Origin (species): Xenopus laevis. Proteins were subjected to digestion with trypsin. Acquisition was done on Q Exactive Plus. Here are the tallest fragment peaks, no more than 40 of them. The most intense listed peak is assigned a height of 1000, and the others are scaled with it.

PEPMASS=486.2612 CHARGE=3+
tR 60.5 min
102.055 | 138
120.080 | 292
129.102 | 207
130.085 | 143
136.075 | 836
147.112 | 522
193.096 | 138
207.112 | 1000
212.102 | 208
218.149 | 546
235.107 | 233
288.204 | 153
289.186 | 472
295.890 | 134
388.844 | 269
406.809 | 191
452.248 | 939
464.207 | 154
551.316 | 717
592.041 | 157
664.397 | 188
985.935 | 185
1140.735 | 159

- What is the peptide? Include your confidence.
  - SFQTLSELVYAAK (prob. 99%)

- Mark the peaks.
  102.055 -> E immonium, 120.080 -> F immonium, 129.102 -> y1-H2O, 130.085 -> y1-NH3, 136.075 -> Y immonium, 147.112 -> y1, 207.112 -> a2, 218.149 -> y2, 235.107 -> b2, 289.186 -> y3, 452.248 -> y4, 464.207 -> b4, 551.316 -> y5, 664.397 -> y6

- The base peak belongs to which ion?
  What appears at m/z 207.112 is a2, namely the first 2 residues (SF), charge 1+, minus CO.